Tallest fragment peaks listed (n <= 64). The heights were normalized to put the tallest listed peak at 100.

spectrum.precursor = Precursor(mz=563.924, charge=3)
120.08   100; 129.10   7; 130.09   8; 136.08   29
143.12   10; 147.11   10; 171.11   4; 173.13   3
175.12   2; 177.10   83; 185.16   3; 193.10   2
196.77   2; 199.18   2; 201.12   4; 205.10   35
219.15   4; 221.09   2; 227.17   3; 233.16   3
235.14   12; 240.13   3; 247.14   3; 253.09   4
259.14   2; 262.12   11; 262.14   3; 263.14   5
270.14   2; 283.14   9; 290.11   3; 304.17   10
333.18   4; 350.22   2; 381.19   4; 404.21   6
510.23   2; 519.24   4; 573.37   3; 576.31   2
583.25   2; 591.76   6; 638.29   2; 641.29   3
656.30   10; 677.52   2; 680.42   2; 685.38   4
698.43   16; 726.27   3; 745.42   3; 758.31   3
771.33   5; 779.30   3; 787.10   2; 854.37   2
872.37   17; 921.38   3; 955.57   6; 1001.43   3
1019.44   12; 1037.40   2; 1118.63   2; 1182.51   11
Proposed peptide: GFGFVYFTDHDAADK
Probability correct: 0.99
Modifications: none
Molecular formula: C79H104N18O24
Share of listed intensity explained: 77%
Bonds covered: 13 of 14
Source protein: RRM domain-containing protein (A0A8C4DCM2)
Protein positions: 193-207
Species: Dicentrarchus labrax
Observed mass: 1688.750 Da
Residues the ladder does not order: G1-F2
Assigned peaks: 120.08 F immonium, 129.10 y_1-18, 130.09 y_1-17, 136.08 Y immonium, 147.11 y_1, 177.10 a_2, 205.10 b_2, 219.15 FV-28 internal, 235.14 VY-28 internal, 247.14 FV internal, 253.09 DH internal, 262.12 b_3, 262.14 y_2, 263.14 VY internal, 304.17 GFV internal, 333.18 y_3, 404.21 y_4, 510.23 y_9^2, 519.24 y_5, 591.76 y_10^2, 638.29 y_6-18, 641.29 y_11^2, 656.30 y_6, 771.33 y_7, 854.37 y_8-18, 872.37 y_8, 1001.43 y_9-18, 1019.44 y_9, 1182.51 y_10

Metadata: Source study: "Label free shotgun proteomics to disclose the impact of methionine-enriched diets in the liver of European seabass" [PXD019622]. Sample species: Dicentrarchus labrax. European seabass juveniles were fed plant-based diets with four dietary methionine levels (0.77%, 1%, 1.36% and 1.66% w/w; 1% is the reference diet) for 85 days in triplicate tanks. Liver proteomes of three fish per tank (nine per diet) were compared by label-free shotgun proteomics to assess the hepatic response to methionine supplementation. Conditions of this sample: material: liver; time: 85 days of feeding. The sample was digested using trypsin. Instrument = Q Exactive.